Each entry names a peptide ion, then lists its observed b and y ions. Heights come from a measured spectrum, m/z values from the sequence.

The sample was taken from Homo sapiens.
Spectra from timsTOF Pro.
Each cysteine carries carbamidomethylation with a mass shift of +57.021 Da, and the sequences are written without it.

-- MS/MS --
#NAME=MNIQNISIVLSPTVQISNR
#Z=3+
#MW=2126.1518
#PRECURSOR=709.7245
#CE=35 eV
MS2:
246.091   55.3 (b2),
607.349   15.8 (y11²⁺),
617.337   41.2 (y5),
714.360   100.0 (b6),
801.392   18.4 (b7),
817.453   33.3 (y7),
914.476   41.2 (b8),
914.505   26.3 (y8),
1413.806   40.4 (y13)

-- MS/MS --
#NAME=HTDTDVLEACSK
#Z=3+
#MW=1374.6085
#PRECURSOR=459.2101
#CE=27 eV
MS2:
394.175   17.7 (y3),
465.213   60.5 (y4),
570.215   100.0 (b5),
594.255   95.2 (y5),
669.284   47.6 (b6),
707.339   37.9 (y6)

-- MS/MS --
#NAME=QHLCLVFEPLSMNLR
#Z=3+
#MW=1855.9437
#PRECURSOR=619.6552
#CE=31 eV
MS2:
266.125   29.5 (b2),
379.209   32.3 (b3),
415.731   44.1 (y7²⁺),
514.255   38.6 (b8²⁺),
533.286   22.3 (y4),
539.240   24.5 (b4),
603.321   38.2 (y10²⁺),
619.324   55.5 (b10²⁺),
620.318   41.4 (y5),
652.324   26.8 (b5),
733.403   28.6 (y6),
751.392   46.8 (b6),
830.455   100.0 (y7),
898.460   45.9 (b7),
959.498   55.5 (y8),
1027.503   8.6 (b8),
1106.566   34.5 (y9)

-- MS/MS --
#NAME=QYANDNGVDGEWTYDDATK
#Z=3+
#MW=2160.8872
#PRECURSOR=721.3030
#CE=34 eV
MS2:
248.160   5.0 (y2),
275.129   0.9 (y5²⁺),
292.129   0.9 (b2),
319.198   9.1 (y3),
356.661   0.8 (y6²⁺),
363.166   6.1 (b3),
407.185   4.8 (y7²⁺),
434.225   10.2 (y4),
477.209   4.8 (b4),
500.225   16.8 (y8²⁺),
549.251   25.1 (y5),
564.746   1.2 (y9²⁺),
592.236   11.1 (b5),
593.257   2.6 (y10²⁺),
650.770   1.7 (y11²⁺),
700.304   1.7 (y12²⁺),
706.279   6.6 (b6),
712.315   65.3 (y6),
728.815   0.5 (y13²⁺),
763.301   34.5 (b7),
785.836   2.1 (y14²⁺),
813.362   100.0 (y7),
843.350   1.7 (y15²⁺),
862.369   11.0 (b8),
900.371   2.0 (y16²⁺),
935.890   0.5 (y17²⁺),
977.396   7.4 (b9),
999.442   45.8 (y8),
1017.422   2.4 (y18²⁺),
1034.417   5.5 (b10),
1128.484   4.4 (y9),
1163.460   10.8 (b11),
1185.506   7.0 (y10),
1300.533   12.0 (y11),
1349.539   1.7 (b12),
1399.601   1.8 (y12),
1456.623   0.4 (y13),
1685.693   0.5 (y15)

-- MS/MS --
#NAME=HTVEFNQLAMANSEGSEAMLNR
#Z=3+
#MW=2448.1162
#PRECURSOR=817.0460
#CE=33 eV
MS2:
239.114   50.6 (b2),
289.162   25.7 (y2),
338.182   33.5 (b3),
364.672   84.2 (b6²⁺),
402.246   72.4 (y3),
428.701   50.0 (b7²⁺),
467.225   44.7 (b4),
485.243   47.4 (b8²⁺),
520.762   89.5 (b9²⁺),
533.286   50.0 (y4),
547.251   37.5 (y10²⁺),
604.324   29.0 (y5),
614.293   36.2 (b5),
621.800   50.6 (b11²⁺),
639.791   61.2 (y12²⁺),
705.311   55.3 (y13²⁺),
722.338   66.5 (b13²⁺),
728.336   40.1 (b6),
733.366   38.8 (y6),
797.372   73.7 (y15²⁺),
820.398   61.2 (y7),
856.395   54.0 (b7),
877.420   100.0 (y8),
958.926   54.0 (b18²⁺),
1006.462   30.3 (y9),
1040.516   40.8 (b9),
1080.988   25.7 (b20²⁺),
1093.494   41.5 (y10),
1207.537   38.2 (y11),
1278.574   5.9 (y12)

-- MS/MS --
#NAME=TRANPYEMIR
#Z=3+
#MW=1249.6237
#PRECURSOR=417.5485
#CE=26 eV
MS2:
288.203   18.5 (y2),
329.193   26.6 (b3),
419.243   23.9 (y3),
443.236   100.0 (b4),
540.289   22.3 (b5),
548.286   38.9 (y4),
575.295   5.4 (y9²⁺),
711.349   5.2 (y5),
808.402   15.2 (y6)

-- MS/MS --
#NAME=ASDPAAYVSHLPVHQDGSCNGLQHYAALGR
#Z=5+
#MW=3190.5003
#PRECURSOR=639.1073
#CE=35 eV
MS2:
416.262   100.0 (y4),
487.299   82.6 (y5),
543.296   84.8 (y10²⁺),
650.362   40.6 (y6),
723.362   58.7 (b14²⁺),
787.421   73.2 (y7),
915.480   38.4 (y8)

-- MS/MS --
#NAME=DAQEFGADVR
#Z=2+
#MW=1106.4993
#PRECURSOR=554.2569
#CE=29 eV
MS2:
274.187   35.6 (y2),
315.130   15.2 (b3),
389.214   28.8 (y3),
444.173   2.9 (b4),
460.251   14.6 (y4),
517.273   50.8 (y5),
591.241   15.2 (b5),
648.262   29.4 (b6),
664.341   100.0 (y6),
793.384   35.0 (y7),
921.442   17.5 (y8)

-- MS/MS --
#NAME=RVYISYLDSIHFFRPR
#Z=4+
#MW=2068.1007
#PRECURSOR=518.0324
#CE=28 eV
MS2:
419.240   57.1 (b3),
430.238   77.3 (y6²⁺),
448.255   71.4 (b7²⁺),
486.780   67.2 (y7²⁺),
530.296   68.9 (y8²⁺),
532.324   61.3 (b4),
575.341   31.1 (y4),
587.809   86.6 (y9²⁺),
619.356   100.0 (b5),
644.352   33.6 (y10²⁺),
722.410   60.5 (y5),
769.399   55.5 (y12²⁺),
782.420   36.1 (b6)

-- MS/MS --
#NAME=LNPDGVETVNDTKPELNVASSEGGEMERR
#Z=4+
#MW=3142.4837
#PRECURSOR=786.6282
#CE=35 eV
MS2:
417.698   60.4 (y7²⁺),
525.735   61.9 (y9²⁺),
604.770   78.4 (y11²⁺),
654.304   96.4 (y12²⁺),
711.326   54.7 (y13²⁺),
720.346   46.0 (y5),
725.346   66.2 (b7),
826.394   28.8 (b8),
880.915   100.0 (y16²⁺),
944.963   57.6 (y17²⁺),
1110.021   53.2 (y20²⁺),
1137.495   51.1 (y10),
1210.080   43.2 (y22²⁺)

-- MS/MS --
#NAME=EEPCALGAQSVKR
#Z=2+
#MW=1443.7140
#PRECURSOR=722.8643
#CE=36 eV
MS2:
587.213   78.2 (b5),
617.373   28.2 (y5),
745.432   83.3 (y7),
858.516   100.0 (y8),
929.553   59.0 (y9),
1089.583   55.1 (y10),
1186.636   76.9 (y11)